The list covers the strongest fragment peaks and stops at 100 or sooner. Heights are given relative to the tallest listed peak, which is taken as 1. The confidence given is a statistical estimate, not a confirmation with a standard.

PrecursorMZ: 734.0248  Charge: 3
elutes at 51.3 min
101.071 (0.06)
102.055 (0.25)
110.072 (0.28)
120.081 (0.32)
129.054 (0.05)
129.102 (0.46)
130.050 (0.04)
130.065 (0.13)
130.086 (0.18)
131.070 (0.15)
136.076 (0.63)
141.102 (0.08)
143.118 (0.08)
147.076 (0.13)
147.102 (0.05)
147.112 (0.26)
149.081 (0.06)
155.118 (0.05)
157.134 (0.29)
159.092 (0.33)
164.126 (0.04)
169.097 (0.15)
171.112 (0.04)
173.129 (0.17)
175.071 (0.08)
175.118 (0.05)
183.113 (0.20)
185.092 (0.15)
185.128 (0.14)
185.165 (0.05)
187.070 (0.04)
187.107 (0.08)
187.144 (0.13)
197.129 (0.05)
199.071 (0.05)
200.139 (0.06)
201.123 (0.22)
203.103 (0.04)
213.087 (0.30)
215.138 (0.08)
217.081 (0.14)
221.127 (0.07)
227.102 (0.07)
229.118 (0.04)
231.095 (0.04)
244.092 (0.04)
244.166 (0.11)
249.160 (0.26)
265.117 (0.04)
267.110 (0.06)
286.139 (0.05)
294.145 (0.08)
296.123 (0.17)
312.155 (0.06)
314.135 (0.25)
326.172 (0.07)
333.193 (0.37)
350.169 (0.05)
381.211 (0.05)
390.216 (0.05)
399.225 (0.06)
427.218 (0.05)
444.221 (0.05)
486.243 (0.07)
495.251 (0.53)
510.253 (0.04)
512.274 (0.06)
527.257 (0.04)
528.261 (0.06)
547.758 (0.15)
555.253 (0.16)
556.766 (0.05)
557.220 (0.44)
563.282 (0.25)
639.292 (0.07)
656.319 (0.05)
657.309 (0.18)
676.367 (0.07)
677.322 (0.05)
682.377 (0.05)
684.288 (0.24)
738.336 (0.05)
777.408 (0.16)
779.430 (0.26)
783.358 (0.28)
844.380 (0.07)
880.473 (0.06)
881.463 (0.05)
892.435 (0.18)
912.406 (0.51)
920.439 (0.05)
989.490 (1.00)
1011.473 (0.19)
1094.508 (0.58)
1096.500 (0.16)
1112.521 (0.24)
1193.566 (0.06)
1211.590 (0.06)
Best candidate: SSSGVHEVEVTVPDTITEWK
Estimated confidence: secure
Modified residues: none | Precursor error: -7.7 ppm | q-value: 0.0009 | Source protein: Alpha-2-macroglobulin (A2M, Q7SIH1) | Taxon: Bos taurus
Assignments:
147.112 y1
333.193 y2
563.282 y4
676.367 y5
777.408 y6
892.435 y7
989.490 y8
495.251 y8^2+
175.071 b2
555.253 b6
684.288 b7
783.358 b8
912.406 b9
1011.473 b10
1112.521 b11
556.766 b11^2+
1211.590 b12
129.102 y1-18
130.086 y1-17
444.221 y3-18
486.243 y8-18^2+
244.092 b3-18
1094.508 b11-18
547.758 b11-18^2+
1193.566 b12-18
147.076 a2
527.257 a6
173.129 int VT-28
183.113 int VT-18
185.092 int PD-28
187.144 int TI-28
197.129 int VP
199.071 int DT-18
201.123 int VT
203.103 int TE-28
213.087 int PD
215.138 int TI
217.081 int DT
229.118 int EV
231.095 int TE
267.110 int HE
296.123 int PDT-18
312.155 int VPD
314.135 int PDT
427.218 int PDTI
657.309 int PDTITE
102.055 immonium E
110.072 immonium H
159.092 immonium W

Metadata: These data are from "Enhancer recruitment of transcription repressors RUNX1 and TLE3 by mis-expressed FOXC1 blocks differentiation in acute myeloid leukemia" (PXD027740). Sample origin: Homo sapiens. Conditions of this sample: clinical group: acute myeloid leukemia; treatment: FOXC1 antibody pull-down; extract: RIME immunoprecipitate. Protease: trypsin. The peptide ions were fragmented by HCD; the mass spectrometer was Q Exactive.